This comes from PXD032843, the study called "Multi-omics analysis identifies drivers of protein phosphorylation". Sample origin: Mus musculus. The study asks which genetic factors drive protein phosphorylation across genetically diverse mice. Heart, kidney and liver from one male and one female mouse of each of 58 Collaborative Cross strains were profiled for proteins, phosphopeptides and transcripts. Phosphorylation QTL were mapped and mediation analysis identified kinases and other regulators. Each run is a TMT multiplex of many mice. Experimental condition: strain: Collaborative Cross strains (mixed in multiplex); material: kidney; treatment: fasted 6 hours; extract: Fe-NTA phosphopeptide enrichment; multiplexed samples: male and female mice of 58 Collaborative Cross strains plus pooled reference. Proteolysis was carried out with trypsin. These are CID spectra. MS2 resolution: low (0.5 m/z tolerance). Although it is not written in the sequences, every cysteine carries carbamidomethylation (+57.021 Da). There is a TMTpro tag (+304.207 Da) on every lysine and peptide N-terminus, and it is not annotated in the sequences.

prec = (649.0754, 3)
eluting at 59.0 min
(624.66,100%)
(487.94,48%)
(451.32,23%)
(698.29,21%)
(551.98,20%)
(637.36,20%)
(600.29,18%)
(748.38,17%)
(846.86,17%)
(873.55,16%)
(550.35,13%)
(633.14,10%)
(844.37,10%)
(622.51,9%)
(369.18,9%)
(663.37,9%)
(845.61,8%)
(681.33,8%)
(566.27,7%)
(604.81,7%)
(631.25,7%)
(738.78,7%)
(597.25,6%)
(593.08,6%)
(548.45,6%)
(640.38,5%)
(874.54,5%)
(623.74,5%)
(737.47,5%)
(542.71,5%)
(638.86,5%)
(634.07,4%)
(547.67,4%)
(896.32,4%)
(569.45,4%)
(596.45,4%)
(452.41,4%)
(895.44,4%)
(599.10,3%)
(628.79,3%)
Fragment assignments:
451.32,y1 +K
550.35,y2 +V
663.37,y3 +I
873.55,y5 +PL
604.81,y8++ +PAS[+79.9663]
737.47,b1 +K
369.18,b1++
698.29,b7++
748.38,b8++ +V
487.94,b4-H3PO4++
593.08,b6-H3PO4++
452.41,y1 isotope
874.54,y5 isotope
Call: KPAS[+79.9663]PLIVK 95%
Molecular formula: C69[13C]21H157N14[15N]6O23P
Calculated mass: 1944.1995 Da
Mass error: +2.5 ppm
Matched intensity: 38%
Backbone bonds with an ion: 5 of 8
Taxon: Mus musculus
Measured neutral mass: 1944.204 Da
Order not shown by the fragments: P2-S4, P5-L6